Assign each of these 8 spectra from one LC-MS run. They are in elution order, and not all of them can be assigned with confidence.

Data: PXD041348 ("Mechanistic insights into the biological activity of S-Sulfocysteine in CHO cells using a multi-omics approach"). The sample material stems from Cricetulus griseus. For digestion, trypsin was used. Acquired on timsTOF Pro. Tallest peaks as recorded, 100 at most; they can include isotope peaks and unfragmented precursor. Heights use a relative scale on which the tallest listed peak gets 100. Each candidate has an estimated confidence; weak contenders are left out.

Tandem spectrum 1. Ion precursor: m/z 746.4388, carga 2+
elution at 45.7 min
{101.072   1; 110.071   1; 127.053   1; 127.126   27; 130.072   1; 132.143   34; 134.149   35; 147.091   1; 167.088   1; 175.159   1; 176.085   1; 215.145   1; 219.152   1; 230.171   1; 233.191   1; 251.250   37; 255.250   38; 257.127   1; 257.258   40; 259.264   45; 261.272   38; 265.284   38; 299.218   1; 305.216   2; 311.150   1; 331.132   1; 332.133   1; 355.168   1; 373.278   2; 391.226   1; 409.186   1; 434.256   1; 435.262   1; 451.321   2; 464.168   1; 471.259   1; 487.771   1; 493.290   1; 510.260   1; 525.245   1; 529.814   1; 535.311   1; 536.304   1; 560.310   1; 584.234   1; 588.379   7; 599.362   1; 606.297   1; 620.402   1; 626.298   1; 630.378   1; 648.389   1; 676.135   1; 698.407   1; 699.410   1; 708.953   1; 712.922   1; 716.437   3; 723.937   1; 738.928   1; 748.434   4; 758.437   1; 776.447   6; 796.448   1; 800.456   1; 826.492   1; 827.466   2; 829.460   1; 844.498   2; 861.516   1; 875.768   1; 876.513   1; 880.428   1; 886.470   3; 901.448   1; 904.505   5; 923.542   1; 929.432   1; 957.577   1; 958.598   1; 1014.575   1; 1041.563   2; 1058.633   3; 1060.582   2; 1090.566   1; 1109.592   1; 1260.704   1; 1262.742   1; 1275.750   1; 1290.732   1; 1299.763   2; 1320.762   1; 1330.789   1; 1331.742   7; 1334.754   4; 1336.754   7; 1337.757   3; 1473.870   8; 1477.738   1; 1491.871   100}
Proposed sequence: [TMTpro]-ETLQQHK[TMTpro]
Reliability: high
Monoisotopic mass: 1490.8702 Da
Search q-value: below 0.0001
Organism: Cricetulus griseus
Ions assigned:
* 1491.87 = precursor
* 134.15 = reporter
* 132.14 = reporter
* 127.13 = reporter
* 588.38 = y2
* 776.45 = b4
* 904.51 = b5
* 716.44 = y3
* 1058.63 = y6
* 451.32 = y1
* 827.47 = y4-NH3
* 844.50 = y4
* 305.22 = whole tag
* 1041.56 = b6
* 434.26 = b1
* 630.38 = b3-H2O
* 648.39 = b3
* 110.07 = imm H
* 529.81 = y6²⁺
* 876.51 = a5
* 435.26 = b1 13C
* 957.58 = y5
* 101.07 = imm Q
* 758.44 = b4-H2O

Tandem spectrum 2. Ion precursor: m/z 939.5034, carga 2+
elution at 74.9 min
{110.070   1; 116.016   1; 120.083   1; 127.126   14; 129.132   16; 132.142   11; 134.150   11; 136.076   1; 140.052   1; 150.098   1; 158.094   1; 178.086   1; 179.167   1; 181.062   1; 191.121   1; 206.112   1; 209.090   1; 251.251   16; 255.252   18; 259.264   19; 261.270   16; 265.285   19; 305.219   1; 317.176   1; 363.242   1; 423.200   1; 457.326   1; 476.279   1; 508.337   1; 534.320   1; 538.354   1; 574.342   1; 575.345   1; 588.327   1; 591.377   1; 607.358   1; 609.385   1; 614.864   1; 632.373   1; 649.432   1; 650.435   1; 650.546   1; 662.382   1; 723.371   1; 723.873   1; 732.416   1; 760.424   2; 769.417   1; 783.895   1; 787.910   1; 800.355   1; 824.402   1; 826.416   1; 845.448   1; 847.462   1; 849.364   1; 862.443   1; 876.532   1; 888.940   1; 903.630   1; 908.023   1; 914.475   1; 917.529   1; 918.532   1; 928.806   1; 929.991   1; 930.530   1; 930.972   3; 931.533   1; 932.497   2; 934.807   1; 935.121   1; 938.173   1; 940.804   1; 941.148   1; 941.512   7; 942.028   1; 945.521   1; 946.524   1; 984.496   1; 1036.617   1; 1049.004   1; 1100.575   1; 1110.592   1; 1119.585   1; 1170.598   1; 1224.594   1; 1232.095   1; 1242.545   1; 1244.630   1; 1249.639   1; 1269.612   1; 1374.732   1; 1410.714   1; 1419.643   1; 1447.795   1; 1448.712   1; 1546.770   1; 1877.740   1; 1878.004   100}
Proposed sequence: [TMTpro]-GNVGQSVYC[Carbamidomethyl]ASK[TMTpro]
Reliability: low
Ions assigned:
* 1878.00 = precursor
* 129.13 = reporter
* 127.13 = reporter
* 134.15 = reporter
* 132.14 = reporter
* 760.42 = b5
* 932.50 = y5
* 136.08 = imm Y
* 609.39 = y3
* 538.35 = y2
* 632.37 = b4
* 1100.58 = y7-H2O
* 591.38 = y3-H2O
* 847.46 = b6
* 914.48 = y5-H2O
* 769.42 = y4
* 1269.61 = b9
* 476.28 = b2

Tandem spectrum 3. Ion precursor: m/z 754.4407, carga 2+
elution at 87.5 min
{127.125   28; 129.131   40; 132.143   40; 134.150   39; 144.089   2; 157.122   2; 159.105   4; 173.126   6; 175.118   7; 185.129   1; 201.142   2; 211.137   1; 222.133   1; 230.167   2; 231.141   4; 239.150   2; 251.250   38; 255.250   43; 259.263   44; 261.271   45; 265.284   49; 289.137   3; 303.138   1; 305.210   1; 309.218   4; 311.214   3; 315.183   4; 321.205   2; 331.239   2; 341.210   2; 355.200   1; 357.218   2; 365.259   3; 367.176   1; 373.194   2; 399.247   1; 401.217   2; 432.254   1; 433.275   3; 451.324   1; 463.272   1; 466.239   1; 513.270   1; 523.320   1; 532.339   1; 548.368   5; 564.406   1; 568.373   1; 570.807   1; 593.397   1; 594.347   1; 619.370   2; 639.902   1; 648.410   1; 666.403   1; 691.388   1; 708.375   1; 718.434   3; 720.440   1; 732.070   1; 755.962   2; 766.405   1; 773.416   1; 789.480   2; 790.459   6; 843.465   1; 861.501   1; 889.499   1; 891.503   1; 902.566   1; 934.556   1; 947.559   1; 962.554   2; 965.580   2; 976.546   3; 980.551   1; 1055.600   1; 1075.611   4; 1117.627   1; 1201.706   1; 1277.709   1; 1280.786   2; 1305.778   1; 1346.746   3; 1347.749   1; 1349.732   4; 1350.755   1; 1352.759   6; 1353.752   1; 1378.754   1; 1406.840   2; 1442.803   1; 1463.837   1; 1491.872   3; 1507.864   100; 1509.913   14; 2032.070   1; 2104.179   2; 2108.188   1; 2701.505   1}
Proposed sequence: [TMTpro]-QVSVALSSGSIR
Reliability: high
Monoisotopic mass: 1506.8690 Da
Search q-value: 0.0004
Organism: Cricetulus griseus
Ions assigned:
* 1507.86 = precursor
* 129.13 = reporter
* 132.14 = reporter
* 134.15 = reporter
* 127.13 = reporter
* 175.12 = y1
* 1075.61 = y11
* 433.28 = b1
* 976.55 = y10
* 718.43 = b4
* 619.37 = b3
* 789.48 = b5
* 357.22 = y3-H2O
* 532.34 = b2
* 773.42 = y8-NH3
* 432.25 = y4
* 889.50 = y9
* 902.57 = b6

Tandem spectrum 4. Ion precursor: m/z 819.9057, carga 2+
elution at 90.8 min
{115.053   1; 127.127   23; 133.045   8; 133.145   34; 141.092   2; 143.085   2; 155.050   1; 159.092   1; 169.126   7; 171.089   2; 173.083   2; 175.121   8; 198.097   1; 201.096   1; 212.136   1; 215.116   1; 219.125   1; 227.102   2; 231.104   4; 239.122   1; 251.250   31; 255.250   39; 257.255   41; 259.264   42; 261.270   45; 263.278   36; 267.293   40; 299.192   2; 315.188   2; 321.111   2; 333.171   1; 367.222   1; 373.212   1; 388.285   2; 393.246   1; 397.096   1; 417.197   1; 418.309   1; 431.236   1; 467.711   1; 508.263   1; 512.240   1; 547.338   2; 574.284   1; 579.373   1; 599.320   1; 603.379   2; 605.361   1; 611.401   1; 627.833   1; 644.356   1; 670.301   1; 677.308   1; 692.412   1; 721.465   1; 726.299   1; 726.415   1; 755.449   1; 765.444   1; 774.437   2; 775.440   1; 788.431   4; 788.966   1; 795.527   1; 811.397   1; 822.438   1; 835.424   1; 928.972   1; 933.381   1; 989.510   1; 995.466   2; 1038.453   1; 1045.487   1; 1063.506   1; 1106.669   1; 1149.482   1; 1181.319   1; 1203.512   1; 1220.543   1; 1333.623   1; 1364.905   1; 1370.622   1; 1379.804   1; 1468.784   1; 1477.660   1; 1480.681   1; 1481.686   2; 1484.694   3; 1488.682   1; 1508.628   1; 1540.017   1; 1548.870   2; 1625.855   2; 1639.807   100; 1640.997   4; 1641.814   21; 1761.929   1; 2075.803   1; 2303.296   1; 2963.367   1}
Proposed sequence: [TMTpro]-LEGAC[Carbamidomethyl]C[Carbamidomethyl]PVC[Carbamidomethyl]LR
Reliability: high
Monoisotopic mass: 1637.8012 Da
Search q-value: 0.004
Organism: Cricetulus griseus
Ions assigned:
* 133.15 = reporter
* 127.13 = reporter
* 175.12 = y1
* 995.47 = b6
* 547.34 = b2
* 811.40 = precursor-NH3²⁺
* 835.42 = b5
* 1333.62 = b9-H2O
* 644.36 = y5
* 1203.51 = y10-H2O

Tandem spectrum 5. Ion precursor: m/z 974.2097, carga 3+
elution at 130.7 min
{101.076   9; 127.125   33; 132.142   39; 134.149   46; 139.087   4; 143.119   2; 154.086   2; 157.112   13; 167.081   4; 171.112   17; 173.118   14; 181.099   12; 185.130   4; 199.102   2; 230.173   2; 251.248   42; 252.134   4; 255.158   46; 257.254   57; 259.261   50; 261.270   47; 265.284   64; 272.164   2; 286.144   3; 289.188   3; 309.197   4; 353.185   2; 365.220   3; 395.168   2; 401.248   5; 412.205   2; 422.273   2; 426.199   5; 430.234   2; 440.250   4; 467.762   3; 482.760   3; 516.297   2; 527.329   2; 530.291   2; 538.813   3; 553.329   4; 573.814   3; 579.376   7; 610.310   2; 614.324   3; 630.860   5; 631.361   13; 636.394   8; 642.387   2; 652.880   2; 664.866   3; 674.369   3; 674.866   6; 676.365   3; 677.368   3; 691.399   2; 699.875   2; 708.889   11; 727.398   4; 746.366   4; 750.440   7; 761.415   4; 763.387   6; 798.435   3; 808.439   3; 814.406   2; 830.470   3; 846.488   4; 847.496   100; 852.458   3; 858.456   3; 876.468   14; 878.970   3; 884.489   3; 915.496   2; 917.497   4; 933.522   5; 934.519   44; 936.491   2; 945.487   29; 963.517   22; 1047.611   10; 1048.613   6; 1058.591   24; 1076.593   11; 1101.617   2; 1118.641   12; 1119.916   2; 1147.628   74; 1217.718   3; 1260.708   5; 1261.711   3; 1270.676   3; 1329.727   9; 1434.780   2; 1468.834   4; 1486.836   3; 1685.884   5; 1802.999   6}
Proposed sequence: [TMTpro]-DQQSLSLAISSPTAVALSPNGQK[TMTpro]
Reliability: very high
Monoisotopic mass: 2919.6162 Da
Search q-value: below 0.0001
Ions assigned:
* 847.50 = y5
* 1147.63 = b8
* 134.15 = reporter
* 934.52 = y6
* 132.14 = reporter
* 127.13 = reporter
* 945.49 = b6-H2O
* 1058.59 = b7-H2O
* 963.52 = b6
* 171.11 = internal-AV
* 876.47 = b5
* 1118.64 = y8
* 1076.59 = b7
* 1047.61 = y7
* 1329.73 = b10-H2O
* 636.39 = y3
* 579.38 = y2
* 750.44 = y4
* 1803.00 = b15
* 1048.61 = y7 13C
* 763.39 = b4
* 1685.88 = b14-H2O
* 1260.71 = b9
* 553.33 = internal-PTAVAL
* 440.25 = internal-PTAVA
* 1468.83 = y12-H2O
* 917.50 = y6-NH3
* 746.37 = b4-NH3
* 1217.72 = y9
* 467.76 = y6²⁺
* 1486.84 = y12
* 676.37 = b3
* 1261.71 = b9 13C
* 677.37 = b3 13C
* 830.47 = y5-NH3
* 858.46 = b5-H2O
* 1434.78 = b11
* 143.12 = internal-AV-CO
* 530.29 = b2-H2O
* 1101.62 = y8-NH3

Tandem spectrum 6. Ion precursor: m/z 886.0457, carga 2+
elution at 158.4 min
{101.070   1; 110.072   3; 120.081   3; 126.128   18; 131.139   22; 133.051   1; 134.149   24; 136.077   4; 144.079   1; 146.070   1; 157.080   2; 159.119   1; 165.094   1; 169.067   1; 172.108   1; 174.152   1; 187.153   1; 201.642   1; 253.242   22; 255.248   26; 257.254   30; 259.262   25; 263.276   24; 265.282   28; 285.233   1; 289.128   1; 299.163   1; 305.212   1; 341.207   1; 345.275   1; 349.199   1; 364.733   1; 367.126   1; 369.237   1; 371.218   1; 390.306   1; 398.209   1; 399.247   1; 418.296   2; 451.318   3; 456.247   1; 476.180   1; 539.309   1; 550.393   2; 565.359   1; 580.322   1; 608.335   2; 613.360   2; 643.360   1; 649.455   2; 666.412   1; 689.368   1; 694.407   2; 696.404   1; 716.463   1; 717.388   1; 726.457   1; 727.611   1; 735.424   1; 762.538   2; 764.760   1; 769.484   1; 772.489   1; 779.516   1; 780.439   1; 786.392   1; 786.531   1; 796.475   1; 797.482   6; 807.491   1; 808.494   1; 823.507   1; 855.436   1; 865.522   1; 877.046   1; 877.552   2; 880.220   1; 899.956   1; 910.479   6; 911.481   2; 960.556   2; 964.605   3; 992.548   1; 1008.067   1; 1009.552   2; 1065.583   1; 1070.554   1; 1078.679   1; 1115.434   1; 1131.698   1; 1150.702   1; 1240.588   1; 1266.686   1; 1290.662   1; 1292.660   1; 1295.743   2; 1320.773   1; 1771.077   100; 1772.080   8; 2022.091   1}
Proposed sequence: [TMTpro]-LFEISDIVVK[TMTpro]
Reliability: high
Monoisotopic mass: 1770.0788 Da
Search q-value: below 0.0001
Organism: Cricetulus griseus
Ions assigned:
* 1771.08 = precursor
* 134.15 = reporter
* 131.14 = reporter
* 126.13 = reporter
* 1772.08 = precursor 13C
* 964.61 = y6
* 451.32 = y1
* 120.08 = imm F
* 762.54 = y4
* 1009.55 = b6
* 550.39 = y2
* 649.46 = y3
* 694.41 = b3
* 418.30 = b1
* 807.49 = b4
* 565.36 = b2
* 666.41 = a3
* 877.05 = precursor-H2O²⁺
* 390.31 = a1
* 1320.77 = b9
* 808.49 = b4 13C
* 305.21 = whole tag

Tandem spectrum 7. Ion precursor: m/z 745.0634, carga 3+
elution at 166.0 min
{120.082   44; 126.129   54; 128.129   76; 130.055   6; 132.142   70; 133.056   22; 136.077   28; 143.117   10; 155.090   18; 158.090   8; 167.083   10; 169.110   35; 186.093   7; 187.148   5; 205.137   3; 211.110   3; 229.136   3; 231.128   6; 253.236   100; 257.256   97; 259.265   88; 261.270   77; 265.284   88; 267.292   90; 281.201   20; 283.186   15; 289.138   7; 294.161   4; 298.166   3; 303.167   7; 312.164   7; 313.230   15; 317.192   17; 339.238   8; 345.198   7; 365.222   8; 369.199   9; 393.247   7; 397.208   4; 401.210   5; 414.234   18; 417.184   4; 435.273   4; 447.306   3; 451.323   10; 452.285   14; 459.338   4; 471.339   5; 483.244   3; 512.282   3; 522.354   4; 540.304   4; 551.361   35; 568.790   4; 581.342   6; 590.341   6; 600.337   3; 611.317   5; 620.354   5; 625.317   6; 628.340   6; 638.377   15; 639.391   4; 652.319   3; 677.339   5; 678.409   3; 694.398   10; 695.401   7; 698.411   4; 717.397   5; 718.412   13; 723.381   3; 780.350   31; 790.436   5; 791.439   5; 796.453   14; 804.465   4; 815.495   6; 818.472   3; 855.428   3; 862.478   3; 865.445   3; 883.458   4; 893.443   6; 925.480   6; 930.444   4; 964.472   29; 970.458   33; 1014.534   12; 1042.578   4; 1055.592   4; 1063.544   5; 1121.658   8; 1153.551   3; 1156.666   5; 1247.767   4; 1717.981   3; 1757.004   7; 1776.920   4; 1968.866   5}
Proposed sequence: [TMTpro]-C[Carbamidomethyl]GEEIAVQFVDMVK[TMTpro]
Reliability: high
Monoisotopic mass: 2232.1780 Da
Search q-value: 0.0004
Organism: Cricetulus griseus
Ions assigned:
* 128.13 = reporter
* 132.14 = reporter
* 126.13 = reporter
* 120.08 = imm F
* 780.35 = b4
* 964.47 = b6
* 796.45 = y4
* 718.41 = y10-H2O²⁺
* 451.32 = y1
* 893.44 = b5
* 1063.54 = b7
* 1042.58 = y6
* 865.45 = a5

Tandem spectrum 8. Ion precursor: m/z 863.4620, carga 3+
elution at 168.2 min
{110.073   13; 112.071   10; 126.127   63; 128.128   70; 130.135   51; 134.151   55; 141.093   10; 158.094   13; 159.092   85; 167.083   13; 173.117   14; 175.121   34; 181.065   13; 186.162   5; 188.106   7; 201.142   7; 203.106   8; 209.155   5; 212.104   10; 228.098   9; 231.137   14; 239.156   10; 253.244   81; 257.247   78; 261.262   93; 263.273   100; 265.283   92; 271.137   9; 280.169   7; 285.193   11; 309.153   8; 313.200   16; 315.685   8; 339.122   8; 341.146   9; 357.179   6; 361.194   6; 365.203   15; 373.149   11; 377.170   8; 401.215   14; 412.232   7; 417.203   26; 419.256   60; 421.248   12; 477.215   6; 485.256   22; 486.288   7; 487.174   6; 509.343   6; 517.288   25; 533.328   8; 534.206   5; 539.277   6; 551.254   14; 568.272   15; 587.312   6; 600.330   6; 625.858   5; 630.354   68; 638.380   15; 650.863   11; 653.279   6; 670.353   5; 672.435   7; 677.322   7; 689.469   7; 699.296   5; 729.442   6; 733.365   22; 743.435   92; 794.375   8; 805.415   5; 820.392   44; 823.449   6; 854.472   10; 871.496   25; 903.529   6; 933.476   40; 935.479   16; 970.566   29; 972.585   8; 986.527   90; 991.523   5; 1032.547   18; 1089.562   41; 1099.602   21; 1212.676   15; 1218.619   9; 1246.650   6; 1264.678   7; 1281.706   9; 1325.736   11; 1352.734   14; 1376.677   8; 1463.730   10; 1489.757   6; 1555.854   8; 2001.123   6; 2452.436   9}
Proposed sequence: [TMTpro]-NPNLQDLLSAEGVLSTDGVWR
Reliability: very high
Monoisotopic mass: 2587.3567 Da
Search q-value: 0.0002
Ions assigned:
* 743.44 = b4
* 986.53 = b6
* 159.09 = imm W
* 128.13 = reporter
* 630.35 = b3
* 126.13 = reporter
* 419.26 = b1
* 134.15 = reporter
* 130.14 = reporter
* 820.39 = y7
* 1089.56 = y10
* 933.48 = y8
* 175.12 = y1
* 517.29 = y4
* 871.50 = b5
* 733.37 = y6
* 1099.60 = b7
* 1032.55 = y9
* 1212.68 = b8
* 568.27 = internal-PNLQD
* 1352.73 = b10-H2O
* 158.09 = y1-NH3
* 212.10 = internal-PN
* 854.47 = b5-NH3
* 1218.62 = y11
* 1281.71 = b9-H2O
* 1376.68 = y13
* 357.18 = internal-LQD
* 1489.76 = y14
* 361.19 = y2